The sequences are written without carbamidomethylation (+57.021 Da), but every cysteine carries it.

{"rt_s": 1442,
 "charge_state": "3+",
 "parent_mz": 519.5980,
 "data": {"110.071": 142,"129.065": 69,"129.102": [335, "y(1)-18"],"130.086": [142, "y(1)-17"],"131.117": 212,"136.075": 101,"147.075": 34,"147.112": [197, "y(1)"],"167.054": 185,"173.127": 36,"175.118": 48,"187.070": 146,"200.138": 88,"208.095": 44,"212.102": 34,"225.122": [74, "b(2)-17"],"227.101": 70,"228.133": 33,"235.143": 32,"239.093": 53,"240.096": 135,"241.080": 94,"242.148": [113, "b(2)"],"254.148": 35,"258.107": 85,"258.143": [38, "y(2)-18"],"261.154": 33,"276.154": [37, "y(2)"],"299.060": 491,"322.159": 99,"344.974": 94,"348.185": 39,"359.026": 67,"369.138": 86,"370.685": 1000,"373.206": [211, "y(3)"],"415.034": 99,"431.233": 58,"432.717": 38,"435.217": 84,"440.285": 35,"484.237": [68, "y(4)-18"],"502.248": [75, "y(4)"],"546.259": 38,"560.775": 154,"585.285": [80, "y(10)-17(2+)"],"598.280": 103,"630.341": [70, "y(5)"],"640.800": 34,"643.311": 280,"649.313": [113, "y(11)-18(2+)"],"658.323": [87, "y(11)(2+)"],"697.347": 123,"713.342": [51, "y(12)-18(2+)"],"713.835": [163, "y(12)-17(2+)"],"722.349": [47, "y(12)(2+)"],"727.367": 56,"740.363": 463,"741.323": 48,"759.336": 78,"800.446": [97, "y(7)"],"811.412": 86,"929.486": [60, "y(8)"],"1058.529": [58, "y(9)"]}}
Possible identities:
  LQEQEEGLKEPEK, almost certain
Chemical formula: C66H109N17O26 | Matched intensity: 28% | Cleavages seen: 10 of 12 | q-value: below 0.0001 | Taxon: Sparus aurata | Order not shown by the fragments: E3-Q4, G7-L8

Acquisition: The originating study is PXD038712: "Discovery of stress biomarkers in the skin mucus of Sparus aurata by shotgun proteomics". Sample from Sparus aurata. Experimental condition: material: skin mucus; treatment: hypoxia. Digestion of the proteins employed trypsin. Instrument | Q Exactive.